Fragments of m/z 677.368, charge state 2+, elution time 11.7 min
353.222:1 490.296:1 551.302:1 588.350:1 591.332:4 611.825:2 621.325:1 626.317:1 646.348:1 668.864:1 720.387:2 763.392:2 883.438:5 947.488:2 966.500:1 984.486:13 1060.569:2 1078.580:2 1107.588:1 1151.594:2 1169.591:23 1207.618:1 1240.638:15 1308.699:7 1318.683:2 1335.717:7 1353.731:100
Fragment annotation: 490.296: y4, 591.332: y5 +T, 720.387: y6 +E, 883.438: y7 +Y, 984.486: y8 +T, 1169.591: y9 +K[Carbamidomethyl], 1240.638: y10 +A, 763.392: b6, 1078.580: b9 +TTL, 1207.618: b10 +E, 1151.594: y9-18, 611.825: y10-18^2, 353.222: b3-17, 947.488: b8-18, 1060.569: b9-18, 668.864: parent-17^2, 1353.731: parent
Possible identities: {"LAK[Carbamidomethyl]TYETTLEK": 0.90}
Modified residues: carbamidomethylation on K3
Formula: C60H100N14O21
Calculated mass: 1352.7187 Da
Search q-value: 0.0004
Taxon: Homo sapiens
Neutral mass: 1352.721 Da

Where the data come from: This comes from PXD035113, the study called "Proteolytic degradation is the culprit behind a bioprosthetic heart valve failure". In terms of species, the sample is from Homo sapiens. Proteins were proteolysed with trypsin. For these measurements the instrument was maXis.